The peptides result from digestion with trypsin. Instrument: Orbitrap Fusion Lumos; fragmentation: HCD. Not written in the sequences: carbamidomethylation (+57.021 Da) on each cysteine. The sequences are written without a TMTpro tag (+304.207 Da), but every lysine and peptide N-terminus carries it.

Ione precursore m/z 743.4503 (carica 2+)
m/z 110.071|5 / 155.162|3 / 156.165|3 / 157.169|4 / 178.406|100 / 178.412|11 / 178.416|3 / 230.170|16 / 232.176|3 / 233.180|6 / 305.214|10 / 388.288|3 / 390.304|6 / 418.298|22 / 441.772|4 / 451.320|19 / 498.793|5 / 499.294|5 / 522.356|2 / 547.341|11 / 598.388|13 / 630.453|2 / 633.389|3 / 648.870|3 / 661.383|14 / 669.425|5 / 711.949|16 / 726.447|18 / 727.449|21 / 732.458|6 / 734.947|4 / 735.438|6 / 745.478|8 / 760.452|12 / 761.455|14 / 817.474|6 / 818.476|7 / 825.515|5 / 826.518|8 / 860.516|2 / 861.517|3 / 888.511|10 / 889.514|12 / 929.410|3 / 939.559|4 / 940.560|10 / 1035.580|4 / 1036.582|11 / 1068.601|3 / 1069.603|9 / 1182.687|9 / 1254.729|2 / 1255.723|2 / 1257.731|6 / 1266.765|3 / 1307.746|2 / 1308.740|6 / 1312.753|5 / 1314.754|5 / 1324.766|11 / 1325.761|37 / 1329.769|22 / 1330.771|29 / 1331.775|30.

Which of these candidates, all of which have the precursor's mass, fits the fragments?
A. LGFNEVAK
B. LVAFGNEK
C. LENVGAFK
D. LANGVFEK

Select C (LENVGAFK). Series b and y, matched ions: 5 for A, 4 for B, 14 for C and 5 for D.

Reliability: very strong
Peak annotations: 305.214: intact tag, 390.304: a1+, 418.298: b1+, 451.320: y1+, 547.341: b2+, 598.388: y2+, 633.389: a3+, 661.383: b3+, 669.425: y3+, 726.447: y4+, 732.458: a4+, 760.452: b4+, 817.474: b5+, 825.515: y5+, 860.516: a6+, 888.511: b6+, 939.559: y6+, 1035.580: b7+, 1068.601: y7+